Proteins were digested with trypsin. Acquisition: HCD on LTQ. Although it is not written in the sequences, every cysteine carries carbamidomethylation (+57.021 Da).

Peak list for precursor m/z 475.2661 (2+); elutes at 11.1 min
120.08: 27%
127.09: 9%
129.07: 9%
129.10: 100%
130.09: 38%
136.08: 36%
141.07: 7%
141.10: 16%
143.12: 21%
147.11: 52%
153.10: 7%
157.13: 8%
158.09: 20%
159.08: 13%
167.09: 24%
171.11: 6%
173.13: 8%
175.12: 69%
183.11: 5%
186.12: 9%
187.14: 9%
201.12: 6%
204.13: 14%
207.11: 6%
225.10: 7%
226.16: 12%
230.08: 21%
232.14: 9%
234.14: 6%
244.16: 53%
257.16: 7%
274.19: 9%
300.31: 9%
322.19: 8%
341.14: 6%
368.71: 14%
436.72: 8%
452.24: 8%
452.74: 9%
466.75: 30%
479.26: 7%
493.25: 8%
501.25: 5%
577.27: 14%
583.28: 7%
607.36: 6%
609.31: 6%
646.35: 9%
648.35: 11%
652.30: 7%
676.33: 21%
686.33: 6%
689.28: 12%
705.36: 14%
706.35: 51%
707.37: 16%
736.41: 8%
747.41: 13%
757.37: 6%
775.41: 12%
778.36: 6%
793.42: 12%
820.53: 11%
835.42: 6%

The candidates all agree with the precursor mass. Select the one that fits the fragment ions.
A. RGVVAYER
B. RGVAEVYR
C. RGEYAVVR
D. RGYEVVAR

Result: C, RGEYAVVR. Per candidate, the matched b and y ions number 5 for A, 5 for B, 9 for C and 5 for D.

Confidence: confident
Identified fragments:
175.12: y1
274.19: y2
607.36: y5
736.41: y6
368.71: y6++
793.42: y7
577.27: b5
676.33: b6
775.41: b7
158.09: y1-NH3
257.16: y2-NH3
648.35: a6
747.41: a7
466.75: precursor-NH3++
136.08: imm(Y)